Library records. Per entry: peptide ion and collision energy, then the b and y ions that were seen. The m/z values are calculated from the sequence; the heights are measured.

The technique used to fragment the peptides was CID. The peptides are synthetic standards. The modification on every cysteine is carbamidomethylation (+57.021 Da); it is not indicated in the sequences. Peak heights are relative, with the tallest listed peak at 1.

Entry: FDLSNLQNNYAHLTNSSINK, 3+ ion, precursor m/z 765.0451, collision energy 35
231.1396 : 0.01 (y4++),
261.1557 : 0.02 (y2),
263.1026 : 0.11 (b2),
274.6556 : 0.01 (y5++),
374.2398 : 0.01 (y3),
376.1867 : 0.10 (b3),
382.2009 : 0.01 (y7++),
438.7429 : 0.01 (y8++),
461.2718 : 0.04 (y4),
463.2187 : 0.08 (b4),
507.2724 : 0.07 (y9++),
542.7909 : 0.26 (y10++),
548.3038 : 0.04 (y5),
577.2617 : 0.07 (b5),
662.3468 : 0.11 (y6),
690.3457 : 0.19 (b6),
709.3284 : 0.05 (b12++),
765.8704 : 0.01 (b13++),
802.3948 : 1.00 (y14++),
818.4043 : 0.08 (b7),
876.4785 : 0.10 (y8),
932.4472 : 0.03 (b8),
960.4478 : 0.54 (b17++),
1013.5374 : 0.09 (y9),
1016.9898 : 0.32 (b18++),
1046.4901 : 0.04 (b9),
1074.0112 : 0.33 (b19++),
1084.5746 : 0.05 (y10),
1209.5535 : 0.03 (b10),
1247.6378 : 0.01 (y11),
1280.5906 : 0.01 (b11),
1417.6495 : 0.01 (b12),
1603.7823 : 0.01 (y14),
1631.7812 : 0.01 (b14),
1832.8562 : 0.01 (b16)

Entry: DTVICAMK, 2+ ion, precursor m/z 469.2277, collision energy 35
147.1128 : 0.04 (y1),
217.0819 : 0.23 (b2),
255.1142 : 0.01 (y4++),
278.1533 : 0.05 (y2),
311.6562 : 0.01 (y5++),
316.1503 : 0.14 (b3),
349.1904 : 0.05 (y3),
361.1904 : 0.13 (y6++),
411.7142 : 0.05 (y7++),
429.2344 : 0.13 (b4),
509.2210 : 0.28 (y4),
589.2650 : 0.03 (b5),
622.3051 : 1.00 (y5),
660.3021 : 0.03 (b6),
721.3735 : 0.77 (y6),
791.3427 : 0.10 (b7),
822.4212 : 0.01 (y7)

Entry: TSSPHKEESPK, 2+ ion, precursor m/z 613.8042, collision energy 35
189.0870 : 0.07 (b2),
244.1656 : 0.56 (y2),
276.1190 : 0.06 (b3),
295.1450 : 0.04 (y5++),
331.1976 : 0.39 (y3),
359.1925 : 0.14 (y6++),
373.1718 : 0.11 (b4),
427.7220 : 0.87 (y7++),
460.2402 : 0.31 (y4),
476.2484 : 1.00 (y8++),
492.2251 : 0.24 (b9++),
510.2307 : 0.16 (b5),
519.7643 : 0.86 (y9++),
563.2804 : 0.48 (y10++),
589.2828 : 0.79 (y5),
638.3256 : 0.19 (b6),
717.3777 : 0.70 (y6),
767.3682 : 0.26 (b7),
854.4366 : 0.16 (y7),
896.4108 : 0.55 (b8),
951.4894 : 0.76 (y8),
983.4429 : 0.70 (b9),
1038.5215 : 0.18 (y9),
1080.4956 : 0.07 (b10)

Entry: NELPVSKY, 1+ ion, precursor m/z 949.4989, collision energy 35
310.1761 : 0.04 (y2),
357.1768 : 0.14 (b3),
397.2082 : 0.12 (y3),
454.2296 : 0.04 (b4),
496.2766 : 0.01 (y4),
553.2980 : 0.07 (b5),
593.3293 : 1.00 (y5),
640.3301 : 0.10 (b6),
706.4134 : 0.40 (y6),
768.4250 : 0.10 (b7),
835.4560 : 0.03 (y7)

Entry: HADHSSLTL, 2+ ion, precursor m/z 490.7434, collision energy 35
209.1033 : 0.02 (b2),
231.0982 : 0.01 (b4++),
233.1496 : 0.22 (y2),
274.6142 : 0.02 (b5++),
318.1302 : 0.09 (b6++),
324.1302 : 0.02 (b3),
329.1819 : 0.01 (y6++),
346.2336 : 0.02 (y3),
374.6723 : 0.25 (b7++),
422.2140 : 0.01 (y8++),
425.1961 : 1.00 (b8++),
433.2657 : 0.01 (y4),
461.1891 : 0.06 (b4),
520.2977 : 0.01 (y5),
548.2212 : 0.04 (b5),
635.2532 : 0.06 (b6),
657.3566 : 0.01 (y6),
748.3373 : 0.29 (b7),
772.3835 : 0.02 (y7),
843.4207 : 0.02 (y8),
849.3849 : 0.03 (b8)

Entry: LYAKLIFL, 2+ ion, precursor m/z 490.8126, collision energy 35
238.6470 : 0.01 (b4++),
277.1547 : 0.36 (b2),
279.1703 : 0.39 (y2),
295.1891 : 0.01 (b5++),
317.2203 : 0.01 (y5++),
348.1918 : 0.06 (b3),
392.2544 : 0.04 (y3),
425.2653 : 0.74 (b7++),
434.2706 : 0.13 (y7++),
476.2867 : 0.04 (b4),
505.3384 : 0.01 (y4),
589.3708 : 0.04 (b5),
633.4334 : 0.07 (y5),
702.4549 : 0.40 (b6),
704.4705 : 1.00 (y6),
849.5233 : 0.39 (b7),
867.5339 : 0.09 (y7)

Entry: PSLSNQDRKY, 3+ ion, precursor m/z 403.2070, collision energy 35
182.0812 : 0.04 (y1),
185.0921 : 0.05 (b2),
233.6423 : 0.14 (y3++),
291.1557 : 0.01 (y4++),
298.1761 : 0.01 (b3),
310.1761 : 0.01 (y2),
355.1850 : 0.01 (y5++),
385.2082 : 0.02 (b4),
412.2065 : 0.02 (y6++),
449.7225 : 0.01 (b8++),
455.7225 : 0.12 (y7++),
466.2773 : 0.05 (y3),
499.2511 : 0.01 (b5),
512.2645 : 0.41 (y8++),
513.7700 : 0.08 (b9++),
555.7805 : 1.00 (y9++),
581.3042 : 0.04 (y4),
627.3097 : 0.01 (b6),
709.3628 : 0.01 (y5),
742.3366 : 0.04 (b7),
823.4057 : 0.01 (y6),
898.4377 : 0.01 (b8),
910.4377 : 0.01 (y7)

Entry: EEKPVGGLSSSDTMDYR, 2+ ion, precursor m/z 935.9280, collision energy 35
338.1823 : 0.83 (y2),
387.1874 : 0.01 (b3),
449.2375 : 0.01 (b9++),
453.2092 : 0.02 (y3),
484.2402 : 0.01 (b4),
487.6978 : 0.01 (y8++),
536.2695 : 0.01 (b11++),
583.3086 : 0.05 (b5),
584.2497 : 0.02 (y4),
616.2666 : 0.01 (y11++),
640.3301 : 0.02 (b6),
644.3068 : 0.01 (b13++),
644.7773 : 0.01 (y12++),
685.2974 : 0.46 (y5),
697.3515 : 0.01 (b7),
709.8270 : 0.01 (b14++),
742.8380 : 0.30 (y14++),
767.3405 : 0.01 (b15++),
800.3243 : 0.07 (y6),
806.8854 : 0.65 (y15++),
810.4356 : 0.03 (b8),
887.3564 : 0.10 (y7),
897.4677 : 0.03 (b9),
974.3884 : 0.16 (y8),
984.4996 : 0.02 (b10),
1061.4204 : 0.31 (y9),
1071.5317 : 0.01 (b11),
1174.5045 : 0.10 (y10),
1186.5586 : 0.29 (b12),
1231.5260 : 0.18 (y11),
1287.6063 : 0.01 (b13),
1288.5474 : 0.44 (y12),
1387.6158 : 0.06 (y13),
1418.6467 : 0.03 (b14),
1484.6686 : 1.00 (y14),
1533.6737 : 0.80 (b15),
1612.7635 : 0.01 (y15),
1696.7371 : 0.04 (b16)